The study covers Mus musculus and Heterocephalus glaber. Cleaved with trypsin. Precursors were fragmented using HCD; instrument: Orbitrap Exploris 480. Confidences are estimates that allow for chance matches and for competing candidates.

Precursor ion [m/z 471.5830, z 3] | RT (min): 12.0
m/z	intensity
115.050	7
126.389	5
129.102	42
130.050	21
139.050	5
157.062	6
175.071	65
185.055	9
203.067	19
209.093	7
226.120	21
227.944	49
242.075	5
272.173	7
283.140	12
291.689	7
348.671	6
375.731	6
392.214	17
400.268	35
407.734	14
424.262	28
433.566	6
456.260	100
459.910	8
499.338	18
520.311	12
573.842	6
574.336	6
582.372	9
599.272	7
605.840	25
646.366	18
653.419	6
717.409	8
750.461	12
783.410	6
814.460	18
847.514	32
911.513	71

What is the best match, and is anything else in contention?
DSGNKPPAM(+15.99)VPRK
Estimated probability: 99%

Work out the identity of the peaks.
y3 400.27 | y4 499.34 | y5 646.37 | y6 717.41 | y7 814.46 | y7++ 407.73 | y8 911.51 | y8++ 456.26 | y9++ 520.31 | y11++ 605.84 | b2 203.07 | b6 599.27 | b7++ 348.67 | y1-H2O 129.10 | y5-CH4SO 582.37 | y7-CH4SO 750.46 | y8-CH4SO 847.51 | y8-CH4SO++ 424.26 | y11-CH4SO++ 573.84 | b2-H2O 185.06 | b3-H2O 242.08 | a2 175.07